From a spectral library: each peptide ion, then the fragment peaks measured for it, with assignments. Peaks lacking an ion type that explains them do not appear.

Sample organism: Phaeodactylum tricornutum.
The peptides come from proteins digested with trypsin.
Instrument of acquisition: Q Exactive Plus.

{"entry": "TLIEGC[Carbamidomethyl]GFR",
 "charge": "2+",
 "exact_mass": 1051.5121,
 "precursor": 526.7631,
 "masses": [74.06,84.04,86.10,102.06,112.09,120.08,158.09,175.12,187.14,197.13,215.14,243.13,362.18,379.21,539.24,579.23,596.26,707.29,725.30,838.38],
 "heights": [7.1,6.9,73.8,5.6,2.1,9.6,2.7,13.1,100.0,2.3,49.5,5.8,2.6,3.3,2.9,2.2,32.8,3.8,39.3,43.0],
 "ann": ["a(1)","imm. E-H2O","imm. L/I","imm. E","imm. R-NH3","imm. F","y(1)-NH3","y(1)","a(2)","b(2)-H2O","b(2)","internal IE","y(3)-NH3","y(3)","y(4)","y(5)-NH3","y(5)","y(6)-H2O","y(6)","y(7)"]}
Conf.: 0.99